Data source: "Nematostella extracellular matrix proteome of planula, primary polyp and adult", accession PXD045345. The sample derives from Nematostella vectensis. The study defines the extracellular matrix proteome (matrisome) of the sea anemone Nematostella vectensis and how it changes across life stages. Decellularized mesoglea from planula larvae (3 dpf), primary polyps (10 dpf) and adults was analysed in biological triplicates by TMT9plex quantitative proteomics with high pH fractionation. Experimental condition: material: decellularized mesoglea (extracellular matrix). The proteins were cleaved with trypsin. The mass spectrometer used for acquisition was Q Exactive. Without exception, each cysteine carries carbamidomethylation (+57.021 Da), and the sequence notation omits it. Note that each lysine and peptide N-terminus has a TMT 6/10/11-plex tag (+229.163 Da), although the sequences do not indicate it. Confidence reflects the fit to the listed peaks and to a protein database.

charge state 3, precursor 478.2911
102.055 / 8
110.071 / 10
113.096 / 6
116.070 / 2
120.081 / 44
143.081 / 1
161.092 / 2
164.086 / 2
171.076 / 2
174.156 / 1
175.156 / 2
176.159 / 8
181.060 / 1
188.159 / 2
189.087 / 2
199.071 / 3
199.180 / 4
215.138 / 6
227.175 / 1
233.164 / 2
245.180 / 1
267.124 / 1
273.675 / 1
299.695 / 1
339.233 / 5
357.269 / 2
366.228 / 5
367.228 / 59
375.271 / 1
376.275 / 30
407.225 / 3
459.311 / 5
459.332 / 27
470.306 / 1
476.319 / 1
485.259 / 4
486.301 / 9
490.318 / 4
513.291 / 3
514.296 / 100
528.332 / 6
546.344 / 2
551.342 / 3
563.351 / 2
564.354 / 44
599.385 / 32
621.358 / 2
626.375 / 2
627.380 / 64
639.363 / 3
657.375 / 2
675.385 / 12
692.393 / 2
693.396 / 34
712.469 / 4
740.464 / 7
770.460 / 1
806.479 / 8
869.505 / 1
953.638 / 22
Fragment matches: y1 (376.28), y3 (564.35), y4 (693.40), y5 (806.48), b1 (367.23), b2 (514.30), b3 (627.38), b4 (740.46), b5 (869.51), y2-H2O (459.31), y3-H2O (546.34), y3-H2O++ (273.68), y4-H2O (675.39), a1 (339.23), a2 (486.30), a3 (599.39), a4 (712.47), int. ST-CO (161.09), int. ST-H2O (171.08), int. ST (189.09), int. LI-CO (199.18), int. LI (227.18), Imm-E (102.06), Imm-H (110.07), Imm-F (120.08)
Candidates, best first:
#1 HFLIESTK (confidence 99%)
Molecular formula: C61[13C]8H111N13[15N]2O17 | Theoretical neutral mass: 1431.8491 Da | Backbone bonds with an ion: 6 of 7 | Taxon: Nematostella vectensis | Neutral mass: 1431.851 Da